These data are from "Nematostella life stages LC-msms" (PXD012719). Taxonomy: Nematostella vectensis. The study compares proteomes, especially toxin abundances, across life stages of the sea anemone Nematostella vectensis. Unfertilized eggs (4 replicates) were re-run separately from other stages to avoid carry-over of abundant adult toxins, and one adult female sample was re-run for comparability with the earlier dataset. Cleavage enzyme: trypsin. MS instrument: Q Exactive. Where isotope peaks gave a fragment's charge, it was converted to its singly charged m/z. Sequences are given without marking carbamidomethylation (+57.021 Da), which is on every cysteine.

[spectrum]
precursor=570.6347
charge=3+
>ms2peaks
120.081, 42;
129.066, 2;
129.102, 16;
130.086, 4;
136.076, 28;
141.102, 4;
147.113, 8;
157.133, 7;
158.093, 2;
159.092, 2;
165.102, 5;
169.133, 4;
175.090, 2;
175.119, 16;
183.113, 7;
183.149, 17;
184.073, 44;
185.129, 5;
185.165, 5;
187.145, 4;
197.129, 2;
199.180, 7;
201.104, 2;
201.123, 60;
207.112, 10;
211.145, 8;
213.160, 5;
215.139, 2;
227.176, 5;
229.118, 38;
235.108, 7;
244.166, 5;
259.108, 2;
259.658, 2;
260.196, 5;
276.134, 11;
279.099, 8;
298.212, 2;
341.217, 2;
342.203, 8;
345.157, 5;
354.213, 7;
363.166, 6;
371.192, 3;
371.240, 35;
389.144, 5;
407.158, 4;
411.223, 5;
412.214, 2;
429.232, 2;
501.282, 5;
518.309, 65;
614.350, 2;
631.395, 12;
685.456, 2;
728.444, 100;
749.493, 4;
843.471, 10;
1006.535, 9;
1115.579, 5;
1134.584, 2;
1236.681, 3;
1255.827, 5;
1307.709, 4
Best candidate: DLLSFQYDPIFPVR
Confidence in the match: firm
Modifications: none
Theoretical neutral mass: 1708.8825 Da
Error: -0.1 ppm
Matched intensity: 75%
Cleavages seen: 11 of 13
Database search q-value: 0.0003
Protein's organism: Nematostella vectensis
Observed mass: 1708.882 Da
Annotation: 728.444 -> y6 | 518.309 -> y4 | 201.123 -> a2 | 120.081 -> F immonium | 229.118 -> b2 | 371.240 -> y3 | 136.076 -> Y immonium | 183.149 -> int(PI-CO) | 175.119 -> y1 | 631.395 -> y5 | 276.134 -> int(FQ) | 207.112 -> int(SF-CO) | 843.471 -> y7 | 1006.535 -> y8 | 342.203 -> b3 | 211.145 -> int(PI) | 279.099 -> int(YD) | 199.180 -> int(LL-CO) | 235.108 -> int(SF) | 354.213 -> y3-NH3 | 363.166 -> int(SFQ) | 227.176 -> int(LL) | 345.157 -> int(SFQ-H2O) | 411.223 -> b4-H2O | 501.282 -> y4-NH3 | 169.133 -> int(PV-CO) | 407.158 -> int(QYD) | 197.129 -> int(PV) | 429.232 -> b4 | 259.658 -> y4²⁺ | 158.093 -> y1-NH3 | 1134.584 -> y9